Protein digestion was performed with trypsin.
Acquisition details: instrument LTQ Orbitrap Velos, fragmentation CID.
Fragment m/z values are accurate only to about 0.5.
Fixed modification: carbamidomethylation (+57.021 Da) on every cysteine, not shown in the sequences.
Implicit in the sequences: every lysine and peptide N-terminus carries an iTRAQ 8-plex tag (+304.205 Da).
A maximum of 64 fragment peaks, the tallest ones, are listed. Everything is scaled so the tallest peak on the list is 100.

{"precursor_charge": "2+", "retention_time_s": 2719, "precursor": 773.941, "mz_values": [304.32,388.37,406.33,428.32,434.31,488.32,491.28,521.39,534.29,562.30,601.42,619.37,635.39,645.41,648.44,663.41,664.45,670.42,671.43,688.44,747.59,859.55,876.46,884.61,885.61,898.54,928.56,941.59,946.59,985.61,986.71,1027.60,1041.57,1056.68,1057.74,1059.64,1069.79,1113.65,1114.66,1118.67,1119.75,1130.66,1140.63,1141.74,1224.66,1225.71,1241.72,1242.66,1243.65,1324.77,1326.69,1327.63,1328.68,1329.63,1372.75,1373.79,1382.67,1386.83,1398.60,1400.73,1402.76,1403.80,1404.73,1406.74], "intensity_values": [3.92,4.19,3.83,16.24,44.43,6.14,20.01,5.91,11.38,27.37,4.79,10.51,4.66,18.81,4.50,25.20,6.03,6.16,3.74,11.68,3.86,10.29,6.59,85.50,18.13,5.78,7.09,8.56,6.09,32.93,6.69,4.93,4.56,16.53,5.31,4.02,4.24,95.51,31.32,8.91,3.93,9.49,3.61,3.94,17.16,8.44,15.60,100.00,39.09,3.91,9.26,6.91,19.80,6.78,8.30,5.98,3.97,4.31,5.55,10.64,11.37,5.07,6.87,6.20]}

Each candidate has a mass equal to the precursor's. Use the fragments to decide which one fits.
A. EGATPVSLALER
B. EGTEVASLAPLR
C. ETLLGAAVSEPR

It is A, EGATPVSLALER. The number of matched b and y ions is 18 for A, 5 for B and 6 for C.

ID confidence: 99%
Ions assigned: 304.32 is y2+, 488.32 is y4+, 601.42 is y5+, 688.44 is y6+, 884.61 is y8+, 985.61 is y9+, 1056.68 is y10+, 1113.65 is y11+, 434.31 is b1+, 491.28 is b2+, 562.30 is b3+, 663.41 is b4+, 859.55 is b6+, 946.59 is b7+, 1059.64 is b8+, 1130.66 is b9+, 1372.75 is b11+, 670.42 is y6-H2O+, 645.41 is b4-H2O+, 928.56 is b7-H2O+, 1041.57 is b8-H2O+, 406.33 is a1+, 534.29 is a3+, 635.39 is a4+, 664.45 is b4+ 13C, 885.61 is y8+ 13C, 986.71 is y9+ 13C, 1057.74 is y10+ 13C, 1114.66 is y11+ 13C, 1373.79 is b11+ 13C